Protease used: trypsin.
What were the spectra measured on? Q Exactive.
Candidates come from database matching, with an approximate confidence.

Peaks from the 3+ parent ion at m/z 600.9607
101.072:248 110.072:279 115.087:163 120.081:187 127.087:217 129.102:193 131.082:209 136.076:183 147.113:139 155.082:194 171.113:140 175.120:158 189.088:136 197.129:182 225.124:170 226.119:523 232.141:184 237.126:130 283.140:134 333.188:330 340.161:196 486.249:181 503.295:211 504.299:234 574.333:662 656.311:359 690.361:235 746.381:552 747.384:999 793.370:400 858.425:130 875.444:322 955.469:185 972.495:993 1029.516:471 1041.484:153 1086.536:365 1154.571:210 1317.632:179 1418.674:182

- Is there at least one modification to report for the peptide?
  Yes, the peptide is modified: cyclisation to pyroglutamate on the N-terminus.

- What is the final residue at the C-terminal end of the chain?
  That is arginine (R).

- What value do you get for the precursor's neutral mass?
  Using (m/z − 1.00728) × 3, the mass is 1799.860 Da.

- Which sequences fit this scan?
  [-17.0265]-QLGTTYLTFHGAEHSR 0.99

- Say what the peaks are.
  y7 = 793.37; y6 = 656.31; immonium H = 110.07; immonium Q = 101.07; y10 = 1154.57; immonium F = 120.08; immonium Y = 136.08; y12 = 1418.67; a2 = 197.13; y11 = 1317.63; b2 = 225.12; y1 = 175.12; y9 = 1041.48

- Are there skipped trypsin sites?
  None were missed.